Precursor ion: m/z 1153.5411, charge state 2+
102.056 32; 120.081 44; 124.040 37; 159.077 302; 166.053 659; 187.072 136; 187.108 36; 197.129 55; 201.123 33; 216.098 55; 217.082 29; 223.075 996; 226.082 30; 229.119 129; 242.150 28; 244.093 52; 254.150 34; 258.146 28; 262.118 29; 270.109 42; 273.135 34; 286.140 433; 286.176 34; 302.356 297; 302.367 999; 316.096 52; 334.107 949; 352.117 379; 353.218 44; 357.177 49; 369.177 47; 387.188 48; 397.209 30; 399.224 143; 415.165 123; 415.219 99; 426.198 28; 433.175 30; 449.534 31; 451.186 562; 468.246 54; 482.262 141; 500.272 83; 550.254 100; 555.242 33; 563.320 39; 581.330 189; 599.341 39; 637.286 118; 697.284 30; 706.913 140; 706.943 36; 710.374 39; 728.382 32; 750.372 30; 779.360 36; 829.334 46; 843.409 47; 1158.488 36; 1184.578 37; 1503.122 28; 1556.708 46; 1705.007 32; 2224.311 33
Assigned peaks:
- 166.05: y1 +M[Oxidation]
- 223.08: y2 +G
- 352.12: y3 +E
- 451.19: y4 +V
- 550.25: y5 +V
- 637.29: y6 +S
- 750.37: y7 +L
- 187.07: b2 +EG
- 286.14: b3 +V
- 399.22: b4 +I
- 500.27: b5 +T
- 599.34: b6 +V
- 728.38: b7 +E
- 843.41: b8 +D
- 1184.58: b12
- 1556.71: b15 +ENE
- 334.11: y3-H2O
- 387.19: y4-CH4SO
- 433.18: y4-H2O
- 482.26: b5-H2O
- 581.33: b6-H2O
- 710.37: b7-H2O
- 102.06: a1
- 159.08: a2
- 258.15: a3
- 187.11: int(SV)
- 201.12: int(TV)
- 216.10: int(EN-CO)
- 226.08: int(EN-H2O)
- 229.12: int(VE)
- 244.09: int(EN)
- 286.18: int(SVV)
- 357.18: int(LEN)
- 415.22: int(SVVE)
Proposed peptide: EGVITVEDGNGLENELSVVEGM[Oxidation]
Estimated probability: 99%
Modified residues: oxidation on M22 | Theoretical neutral mass: 2305.0631 Da | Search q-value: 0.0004 | Source protein: Chaperonin GroEL (groEL, Q5ZXP3) | Location: 171-192 | Species: Legionella pneumophila | Neutral mass: 2305.068 Da | Termini: one end was not made by the enzyme | Order taken from the database: E1-G2, G9-L12, E13-E15

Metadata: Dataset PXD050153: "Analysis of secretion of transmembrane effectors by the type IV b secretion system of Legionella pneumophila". The biological source of the sample is Legionella pneumophila. Enzyme used for proteolysis: trypsin. Data were collected with HCD fragmentation on Q Exactive.